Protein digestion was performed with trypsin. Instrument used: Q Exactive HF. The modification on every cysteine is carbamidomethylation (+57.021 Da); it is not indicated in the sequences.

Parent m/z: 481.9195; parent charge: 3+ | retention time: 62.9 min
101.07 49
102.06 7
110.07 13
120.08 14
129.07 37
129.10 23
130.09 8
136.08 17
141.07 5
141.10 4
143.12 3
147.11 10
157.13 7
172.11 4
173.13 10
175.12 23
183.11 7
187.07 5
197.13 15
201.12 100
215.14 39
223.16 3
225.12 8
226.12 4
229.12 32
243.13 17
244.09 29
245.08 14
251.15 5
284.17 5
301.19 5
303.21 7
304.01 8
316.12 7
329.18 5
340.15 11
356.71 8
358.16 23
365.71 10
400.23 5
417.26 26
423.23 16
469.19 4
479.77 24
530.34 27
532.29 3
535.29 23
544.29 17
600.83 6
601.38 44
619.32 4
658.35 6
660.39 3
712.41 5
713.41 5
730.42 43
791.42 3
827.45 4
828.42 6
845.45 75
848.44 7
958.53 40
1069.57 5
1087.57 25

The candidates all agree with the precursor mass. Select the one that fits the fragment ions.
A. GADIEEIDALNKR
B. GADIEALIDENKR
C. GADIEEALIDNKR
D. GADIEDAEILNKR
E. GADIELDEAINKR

It is E, GADIELDEAINKR. Tally of matched b and y ions: 14 for A, 11 for B, 12 for C, 12 for D and 18 for E.

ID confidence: 0.99
Fragment assignments:
a2	101.07
E immonium	102.06
b2	129.07
y1	175.12
AD internal	187.07
DI-CO internal	201.12
IE-CO internal	215.14
IE-H2O internal	225.12
DI internal	229.12
IE internal	243.13
b3	244.09
DE internal	245.08
y5²⁺	301.19
y2	303.21
DEA internal	316.12
DIE-H2O internal	340.15
y6-H2O²⁺	356.71
DIE internal	358.16
y6²⁺	365.71
y3-NH3	400.23
y3	417.26
y7²⁺	423.23
y8²⁺	479.77
y4	530.34
y9-H2O²⁺	535.29
y9²⁺	544.29
y10²⁺	600.83
y5	601.38
y11²⁺	658.35
y6-H2O	712.41
y6	730.42
y7-NH3	828.42
y7	845.45
y8	958.53
y9-H2O	1069.57
y9	1087.57